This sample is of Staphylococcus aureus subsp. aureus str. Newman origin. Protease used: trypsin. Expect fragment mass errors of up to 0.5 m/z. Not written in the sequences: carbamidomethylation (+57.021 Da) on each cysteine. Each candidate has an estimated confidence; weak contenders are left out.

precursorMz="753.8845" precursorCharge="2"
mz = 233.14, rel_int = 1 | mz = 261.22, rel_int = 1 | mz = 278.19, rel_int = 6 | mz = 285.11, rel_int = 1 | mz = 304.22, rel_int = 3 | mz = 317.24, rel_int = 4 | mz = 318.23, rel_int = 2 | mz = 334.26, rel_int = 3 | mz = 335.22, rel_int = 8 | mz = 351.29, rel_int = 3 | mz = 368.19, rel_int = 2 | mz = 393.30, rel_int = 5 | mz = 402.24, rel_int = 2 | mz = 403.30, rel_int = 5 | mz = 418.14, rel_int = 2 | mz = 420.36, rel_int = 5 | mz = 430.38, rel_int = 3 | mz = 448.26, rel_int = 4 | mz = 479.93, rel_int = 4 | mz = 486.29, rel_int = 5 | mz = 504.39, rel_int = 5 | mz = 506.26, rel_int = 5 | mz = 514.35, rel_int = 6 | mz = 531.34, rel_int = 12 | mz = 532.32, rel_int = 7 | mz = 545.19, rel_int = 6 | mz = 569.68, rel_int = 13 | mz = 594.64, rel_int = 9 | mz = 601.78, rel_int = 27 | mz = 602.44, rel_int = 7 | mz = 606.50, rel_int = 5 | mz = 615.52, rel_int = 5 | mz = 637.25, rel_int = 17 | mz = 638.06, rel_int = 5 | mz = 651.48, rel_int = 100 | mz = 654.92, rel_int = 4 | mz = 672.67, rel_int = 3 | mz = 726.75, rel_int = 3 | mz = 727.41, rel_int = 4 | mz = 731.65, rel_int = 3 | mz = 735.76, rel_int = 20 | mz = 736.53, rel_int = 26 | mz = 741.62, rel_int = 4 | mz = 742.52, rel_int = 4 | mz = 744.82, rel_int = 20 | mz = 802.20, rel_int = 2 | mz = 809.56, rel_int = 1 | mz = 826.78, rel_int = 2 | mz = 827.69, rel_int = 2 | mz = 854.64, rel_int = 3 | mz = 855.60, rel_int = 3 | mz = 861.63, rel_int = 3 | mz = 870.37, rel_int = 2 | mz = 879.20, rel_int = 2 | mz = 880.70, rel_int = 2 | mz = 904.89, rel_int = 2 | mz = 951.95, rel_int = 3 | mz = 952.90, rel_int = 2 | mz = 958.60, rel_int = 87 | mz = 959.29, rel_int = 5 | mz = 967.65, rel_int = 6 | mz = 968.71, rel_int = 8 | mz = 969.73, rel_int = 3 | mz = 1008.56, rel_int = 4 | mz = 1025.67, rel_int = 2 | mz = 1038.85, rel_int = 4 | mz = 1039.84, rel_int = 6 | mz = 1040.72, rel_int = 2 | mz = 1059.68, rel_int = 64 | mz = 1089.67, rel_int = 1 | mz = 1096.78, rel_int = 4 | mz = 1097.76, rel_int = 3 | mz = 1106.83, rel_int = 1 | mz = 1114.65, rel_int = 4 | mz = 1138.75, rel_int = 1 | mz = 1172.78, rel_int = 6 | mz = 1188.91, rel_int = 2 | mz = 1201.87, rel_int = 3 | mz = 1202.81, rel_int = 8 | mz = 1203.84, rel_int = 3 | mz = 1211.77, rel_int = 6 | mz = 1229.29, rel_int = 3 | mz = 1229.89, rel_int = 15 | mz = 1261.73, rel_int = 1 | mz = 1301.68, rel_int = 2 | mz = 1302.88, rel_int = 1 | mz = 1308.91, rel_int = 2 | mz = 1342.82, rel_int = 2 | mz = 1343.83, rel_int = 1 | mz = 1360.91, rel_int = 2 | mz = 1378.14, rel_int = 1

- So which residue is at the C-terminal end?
  The residue is lysine (K).

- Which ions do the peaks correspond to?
  y3 +DMK 393.30, y4 +I 506.26, y7 +NQI 861.63, y8 +P 958.60, y8²⁺ 479.93, y9 +T 1059.68, y10 +L 1172.78, y11 +G 1229.89, b3 +YNG 335.22, b4 +L 448.26, b10 1114.65, y5-NH3 602.44, b3-H2O 317.24, b4-H2O 430.38, b5-H2O 531.34, b12-H2O 1342.82, a4 420.36, precursor-H2O²⁺ 744.82

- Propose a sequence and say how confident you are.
  YNGLTPNQIIDMK
Confidence: confident

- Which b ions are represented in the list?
  b3, b4 and b10.

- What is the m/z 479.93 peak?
  m/z 479.93 is assigned as y8²⁺, that is, the last 8 residues (PNQIIDMK), charge 2+.

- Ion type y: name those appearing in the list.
  y3, y4, y7, y8, y9, y10 and y11.

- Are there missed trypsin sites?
  Zero missed sites.